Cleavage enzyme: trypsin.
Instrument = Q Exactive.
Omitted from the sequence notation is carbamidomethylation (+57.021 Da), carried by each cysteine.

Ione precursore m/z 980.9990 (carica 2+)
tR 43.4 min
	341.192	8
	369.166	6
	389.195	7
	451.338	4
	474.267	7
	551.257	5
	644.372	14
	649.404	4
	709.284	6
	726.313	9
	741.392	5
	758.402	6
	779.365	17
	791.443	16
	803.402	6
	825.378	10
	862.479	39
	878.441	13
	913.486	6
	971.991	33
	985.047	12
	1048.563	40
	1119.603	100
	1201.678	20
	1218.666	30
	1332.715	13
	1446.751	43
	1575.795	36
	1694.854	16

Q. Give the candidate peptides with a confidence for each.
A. QSGLENNVAWAFGLGLER [0.99]

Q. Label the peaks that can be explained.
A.
| m/z | ion |
|---|---|
| 1119.60 | y10 |
| 1446.75 | y13 |
| 1048.56 | y9 |
| 862.48 | y8 |
| 1575.80 | y14 |
| 971.99 | p-H2O^2 |
| 1218.67 | y11 |
| 791.44 | y7 |
| 644.37 | y6 |
| 1332.72 | y12 |
| 825.38 | b8-NH3 |
| 726.31 | b7-NH3 |
| 474.27 | y4 |

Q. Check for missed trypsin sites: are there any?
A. No.